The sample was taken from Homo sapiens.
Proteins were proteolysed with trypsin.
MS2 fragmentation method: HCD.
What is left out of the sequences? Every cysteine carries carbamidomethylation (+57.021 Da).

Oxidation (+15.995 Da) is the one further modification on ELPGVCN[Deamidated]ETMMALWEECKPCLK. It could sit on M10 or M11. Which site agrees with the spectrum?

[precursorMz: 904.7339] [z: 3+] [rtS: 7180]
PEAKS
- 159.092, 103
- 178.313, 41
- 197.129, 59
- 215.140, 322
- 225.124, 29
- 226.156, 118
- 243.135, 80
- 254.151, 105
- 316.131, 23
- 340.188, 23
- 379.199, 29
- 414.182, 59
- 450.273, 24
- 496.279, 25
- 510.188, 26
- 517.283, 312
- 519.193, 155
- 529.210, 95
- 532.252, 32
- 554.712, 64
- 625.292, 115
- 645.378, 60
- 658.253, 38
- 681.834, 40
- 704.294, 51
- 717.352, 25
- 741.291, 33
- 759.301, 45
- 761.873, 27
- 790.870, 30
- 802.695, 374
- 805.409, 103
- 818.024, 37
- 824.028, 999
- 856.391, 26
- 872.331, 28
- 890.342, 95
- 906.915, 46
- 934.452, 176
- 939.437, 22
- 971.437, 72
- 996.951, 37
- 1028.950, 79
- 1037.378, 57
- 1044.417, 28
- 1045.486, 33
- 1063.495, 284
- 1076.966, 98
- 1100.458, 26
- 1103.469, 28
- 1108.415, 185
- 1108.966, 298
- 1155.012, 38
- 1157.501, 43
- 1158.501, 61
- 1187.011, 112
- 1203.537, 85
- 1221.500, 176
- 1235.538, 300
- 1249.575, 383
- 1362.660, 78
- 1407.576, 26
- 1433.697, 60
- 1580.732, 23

y12++ at 790.870 and y12 at 1580.732 can be matched with the modification on M11, but not with it on M10. It sits on M11: ELPGVCN[Deamidated]ETMM[Oxidation]ALWEECKPCLK.

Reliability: very strong, 98%
Fragment ions: imm. W at 159.092 | a2 at 215.140 | b2-H2O at 225.124 | int. KP at 226.156 | b2 at 243.135 | int. PGV at 254.151 | int. WE at 316.131 | b3 at 340.188 | b4-H2O at 379.199 | int. PGVC at 414.182 | b5 at 496.279 | y4 at 517.283 | int. PGVCN[Deamidated] at 529.210 | y8++ at 532.252 | y9++ at 625.292 | y5 at 645.378 | int. PGVCN[Deamidated]E at 658.253 | y10++ at 681.834 | y11++ at 717.352 | y12++ at 790.870 | y6 at 805.409 | y20+++ at 824.028 | y13++ at 856.391 | y14++ at 906.915 | y7 at 934.452 | y15-CH4SO++ at 939.437 | y15++ at 971.437 | y16-CH4SO++ at 996.951 | y16++ at 1028.950 | y8-H2O at 1045.486 | y8 at 1063.495 | y17-CH4SO++ at 1076.966 | y17-NH3++ at 1100.458 | y17++ at 1108.966 | y19-CH4SO++ at 1155.012 | y18++ at 1158.501 | y19++ at 1187.011 | y20-CH4SO++ at 1203.537 | y20++ at 1235.538 | y9 at 1249.575 | y10 at 1362.660 | y11 at 1433.697 | y12 at 1580.732